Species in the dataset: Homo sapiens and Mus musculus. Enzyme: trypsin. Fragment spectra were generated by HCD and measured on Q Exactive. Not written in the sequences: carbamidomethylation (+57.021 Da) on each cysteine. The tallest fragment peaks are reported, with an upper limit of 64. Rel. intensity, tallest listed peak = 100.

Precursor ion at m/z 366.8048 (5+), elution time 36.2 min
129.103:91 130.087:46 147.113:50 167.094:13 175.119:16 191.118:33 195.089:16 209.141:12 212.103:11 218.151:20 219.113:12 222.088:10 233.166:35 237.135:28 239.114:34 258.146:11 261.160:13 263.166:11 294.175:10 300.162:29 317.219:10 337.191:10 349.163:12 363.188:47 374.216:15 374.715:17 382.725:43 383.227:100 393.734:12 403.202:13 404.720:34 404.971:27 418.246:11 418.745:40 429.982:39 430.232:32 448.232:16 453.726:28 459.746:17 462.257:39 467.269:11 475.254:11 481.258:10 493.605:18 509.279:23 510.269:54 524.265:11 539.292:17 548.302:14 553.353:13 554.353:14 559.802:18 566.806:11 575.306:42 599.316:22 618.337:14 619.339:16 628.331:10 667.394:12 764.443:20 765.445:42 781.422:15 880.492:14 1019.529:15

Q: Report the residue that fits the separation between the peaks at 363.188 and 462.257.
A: Difference 99.069, in line with valine (V) (residue mass 99.068).

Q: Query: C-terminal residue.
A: The residue is lysine (K).

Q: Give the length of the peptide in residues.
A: 16 amino acid residues.

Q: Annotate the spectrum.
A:
m/z 129.103: y1-H2O
m/z 130.087: y1-NH3
m/z 147.113: y1
m/z 258.146: y2-H2O
m/z 300.162: y5++
m/z 363.188: y3
m/z 462.257: y4
m/z 493.605: y13+++
m/z 510.269: b9++
m/z 539.292: y14+++
m/z 566.806: b10++
m/z 599.316: y5
m/z 1019.529: b9

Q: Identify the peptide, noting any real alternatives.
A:
  LTHEVRGPELVHVSEK [0.99]

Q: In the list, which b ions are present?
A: b9 and b10.